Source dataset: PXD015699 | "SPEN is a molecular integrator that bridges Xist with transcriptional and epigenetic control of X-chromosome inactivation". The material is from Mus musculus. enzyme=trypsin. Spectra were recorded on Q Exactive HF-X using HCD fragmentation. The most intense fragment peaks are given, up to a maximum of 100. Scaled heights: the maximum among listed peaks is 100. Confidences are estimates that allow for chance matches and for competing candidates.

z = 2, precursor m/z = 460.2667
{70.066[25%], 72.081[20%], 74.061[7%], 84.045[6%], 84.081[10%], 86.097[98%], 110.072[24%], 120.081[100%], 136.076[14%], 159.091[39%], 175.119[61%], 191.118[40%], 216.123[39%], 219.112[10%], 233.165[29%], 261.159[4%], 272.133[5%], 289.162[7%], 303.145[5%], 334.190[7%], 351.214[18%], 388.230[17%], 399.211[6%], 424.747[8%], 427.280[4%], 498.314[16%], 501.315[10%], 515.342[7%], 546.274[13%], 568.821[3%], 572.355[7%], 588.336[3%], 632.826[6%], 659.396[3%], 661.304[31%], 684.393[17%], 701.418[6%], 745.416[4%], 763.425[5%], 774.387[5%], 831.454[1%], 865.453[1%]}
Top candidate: AFWALRR, probability 95%
PTMs: none; Molecular formula: C44H66N14O8; Matched intensity: 58%; Bond coverage: 4 of 6; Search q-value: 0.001; Organism: Mus musculus; Stretches of unproven order: A4-R6
Explained peaks:
* 175.119 = y1
* 515.342 = y4
* 701.418 = y5
* 351.214 = y5 2+
* 424.747 = y6 2+
* 219.112 = b2
* 745.416 = b6
* 427.280 = y3-NH3
* 498.314 = y4-NH3
* 684.393 = y5-NH3
* 831.454 = y6-NH3
* 191.118 = a2
* 86.097 = immonium L/I
* 120.081 = immonium F
* 159.091 = immonium W